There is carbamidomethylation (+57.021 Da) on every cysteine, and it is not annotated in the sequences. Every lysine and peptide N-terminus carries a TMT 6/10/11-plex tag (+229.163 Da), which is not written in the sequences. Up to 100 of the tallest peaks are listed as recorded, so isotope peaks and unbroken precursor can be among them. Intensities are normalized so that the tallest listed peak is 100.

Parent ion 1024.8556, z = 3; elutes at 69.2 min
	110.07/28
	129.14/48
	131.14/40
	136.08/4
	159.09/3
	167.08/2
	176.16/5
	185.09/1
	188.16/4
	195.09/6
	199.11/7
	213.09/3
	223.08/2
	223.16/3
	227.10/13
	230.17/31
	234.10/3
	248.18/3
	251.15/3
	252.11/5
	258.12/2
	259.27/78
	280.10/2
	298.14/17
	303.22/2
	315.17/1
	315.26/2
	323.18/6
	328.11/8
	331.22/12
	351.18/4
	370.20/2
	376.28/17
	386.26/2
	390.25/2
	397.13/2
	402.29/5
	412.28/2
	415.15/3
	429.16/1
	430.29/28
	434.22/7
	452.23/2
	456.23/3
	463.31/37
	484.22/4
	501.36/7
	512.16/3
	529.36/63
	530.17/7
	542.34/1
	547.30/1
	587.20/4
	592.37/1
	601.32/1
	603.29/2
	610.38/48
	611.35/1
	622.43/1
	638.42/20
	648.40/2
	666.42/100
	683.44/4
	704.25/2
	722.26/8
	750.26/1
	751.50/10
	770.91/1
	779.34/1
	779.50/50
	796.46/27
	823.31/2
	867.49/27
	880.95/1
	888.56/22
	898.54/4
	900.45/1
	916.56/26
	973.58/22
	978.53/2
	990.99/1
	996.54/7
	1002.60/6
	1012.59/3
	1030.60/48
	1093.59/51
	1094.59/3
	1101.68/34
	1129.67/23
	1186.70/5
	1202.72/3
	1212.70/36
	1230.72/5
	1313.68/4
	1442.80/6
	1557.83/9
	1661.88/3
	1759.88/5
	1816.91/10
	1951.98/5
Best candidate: TVVHLHGGVTPDDSDGYPEAWFSK
Probability correct: 0.99
PTMs: only the fixed ones
Formula: C134[13C]8H208N32[15N]2O42
Calculated monoisotopic mass: 3071.5394 Da
Precursor mass error: +1.8 ppm
Share of listed intensity explained: 86%
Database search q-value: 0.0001
Protein: Laccase (cotA, P07788)
Protein positions: 102-125
Organism: Bacillus subtilis
Neutral mass: 3071.545 Da
Stretches of unproven order: P11-D12, S14-D15
Peak labels: {"376.28": "y1 +K", "463.31": "y2 +S", "610.38": "y3 +F", "796.46": "y4 +W", "867.49": "y5 +A", "996.54": "y6 +E", "1093.59": "y7 +P", "547.30": "y7^2", "1313.68": "y9 +GY", "331.22": "b1 +T", "430.29": "b2 +V", "529.36": "b3 +V", "666.42": "b4 +H", "779.50": "b5 +L", "390.25": "b5^2", "916.56": "b6 +H", "973.58": "b7 +G", "1030.60": "b8 +G", "1129.67": "b9 +V", "1230.72": "b10 +T", "1442.80": "b12 +PD", "1557.83": "b13 +D", "1759.88": "b15 +SD", "1816.91": "b16 +G", "223.16": "y2-H2O^2", "592.37": "y3-H2O", "978.53": "y6-H2O", "412.28": "b2-H2O", "648.40": "b4-H2O", "898.54": "b6-H2O", "1012.59": "b8-H2O", "1212.70": "b10-H2O", "303.22": "a1", "402.29": "a2", "501.36": "a3", "638.42": "a4", "751.50": "a5", "888.56": "a6", "1002.60": "a8", "1101.68": "a9", "1202.72": "a10", "185.09": "internal PD-CO", "195.09": "internal HG", "199.11": "internal TP", "213.09": "internal PD", "227.10": "internal PE", "251.15": "internal HL", "252.11": "internal HGG", "258.12": "internal AW", "298.14": "internal PEA", "315.17": "internal GGVT", "328.11": "internal PDD", "351.18": "internal HGGV", "415.15": "internal PDDS", "429.16": "internal TPDD", "484.22": "internal PEAW", "530.17": "internal PDDSD", "587.20": "internal PDDSDG", "110.07": "H immonium", "136.08": "Y immonium", "159.09": "W immonium", "230.17": "cleaved tag", "129.14": "reporter", "131.14": "reporter", "1094.59": "y7 isotope"}

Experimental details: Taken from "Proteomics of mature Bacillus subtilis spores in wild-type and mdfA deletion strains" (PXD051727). Material from Bacillus subtilis PY79 was analysed. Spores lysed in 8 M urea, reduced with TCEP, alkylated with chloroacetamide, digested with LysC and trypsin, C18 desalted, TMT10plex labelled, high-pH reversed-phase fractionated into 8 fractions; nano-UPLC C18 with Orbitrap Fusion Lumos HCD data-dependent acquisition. Conditions of this sample: strain: PY79; material: mature spores; extract: high pH reversed-phase peptide fraction; fraction: 4. The protease used was trypsin.